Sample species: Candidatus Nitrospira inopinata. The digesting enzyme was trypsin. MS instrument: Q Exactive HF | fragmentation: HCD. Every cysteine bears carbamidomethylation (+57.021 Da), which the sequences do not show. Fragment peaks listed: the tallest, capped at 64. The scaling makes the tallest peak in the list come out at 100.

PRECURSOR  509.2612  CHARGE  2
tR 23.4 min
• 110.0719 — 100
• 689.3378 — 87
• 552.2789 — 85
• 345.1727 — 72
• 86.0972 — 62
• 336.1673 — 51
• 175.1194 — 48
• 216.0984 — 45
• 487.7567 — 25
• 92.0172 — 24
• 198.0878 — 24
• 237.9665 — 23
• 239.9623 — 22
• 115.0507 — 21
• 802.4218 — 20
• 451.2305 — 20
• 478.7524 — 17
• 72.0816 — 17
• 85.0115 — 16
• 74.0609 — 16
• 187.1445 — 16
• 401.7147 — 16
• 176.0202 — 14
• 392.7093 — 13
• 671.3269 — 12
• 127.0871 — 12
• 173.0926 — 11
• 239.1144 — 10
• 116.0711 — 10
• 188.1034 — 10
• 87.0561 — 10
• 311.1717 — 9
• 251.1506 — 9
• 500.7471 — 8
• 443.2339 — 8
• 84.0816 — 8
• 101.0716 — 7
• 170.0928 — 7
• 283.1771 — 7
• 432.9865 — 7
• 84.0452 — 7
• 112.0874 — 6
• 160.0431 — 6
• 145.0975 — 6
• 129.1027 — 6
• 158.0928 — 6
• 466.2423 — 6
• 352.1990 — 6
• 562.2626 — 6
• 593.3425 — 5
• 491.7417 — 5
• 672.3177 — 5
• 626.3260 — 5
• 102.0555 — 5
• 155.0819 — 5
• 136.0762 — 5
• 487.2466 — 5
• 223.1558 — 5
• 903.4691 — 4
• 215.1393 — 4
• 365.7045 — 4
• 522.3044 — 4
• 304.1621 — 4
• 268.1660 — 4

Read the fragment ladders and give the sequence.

Precursor neutral mass is 1016.508 Da (m/z 509.2612, charge state 2+).

We read the y series from the C-terminus, starting from water plus a proton (19.018):
y1 175.1194: +156.1016 = R
y2 304.1621: +129.0427 = E
y3 451.2305: +147.0684 = F
y4 552.2789: +101.0484 = T
y5 689.3378: +137.0589 = H
y6 802.4218: +113.0840 = L/I
y7 903.4691: +101.0473 = T
Delta (MH+ - last y): 114.05 = perhaps N, or G + G

b ions, from the N-terminus, starting at a proton (1.007):
b 115.0507: +114.0434 = perhaps N, or G + G
b 216.0984: +101.0477 = T
b 466.2423: +250.1439 = a gap that may be H + L/I (this step gives no order)

The steps fix {114.0434}TLHTFER, where a mass stands for residues that they leave open. Any L could be I.

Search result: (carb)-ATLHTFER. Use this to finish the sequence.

114.0434: (carb)-A, 114.043 by calculation
Its calculated mass is 1016.504 Da, and the precursor gives 1016.508.

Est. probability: 90%
Interpreted peaks: 74.0609 = Imm-T | 84.0452 = Imm-E-18 | 86.0972 = Imm-L/I | 87.0561 = a(1) | 102.0555 = Imm-E | 110.0719 = Imm-H | 112.0874 = Imm-R-17 | 115.0507 = b(1) | 158.0928 = y(1)-17 | 175.1194 = y(1) | 187.1445 = internal TL-28 | 188.1034 = a(2) | 198.0878 = b(2)-18 | 215.1393 = internal TL | 216.0984 = b(2) | 223.1558 = internal LH-28 | 239.1144 = internal HT | 251.1506 = internal LH | 304.1621 = y(2) | 311.1717 = b(3)-18 | 336.1673 = y(5)-18(2+) | 345.1727 = y(5)(2+) | 352.1990 = internal TLH | 392.7093 = y(6)-18(2+) | 401.7147 = y(6)(2+) | 443.2339 = y(7)-18(2+) | 451.2305 = y(3) | 466.2423 = b(4) | 500.7471 = precursor-17(2+) | 552.2789 = y(4) | 671.3269 = y(5)-18 | 672.3177 = y(5)-17 | 689.3378 = y(5) | 802.4218 = y(6) | 903.4691 = y(7)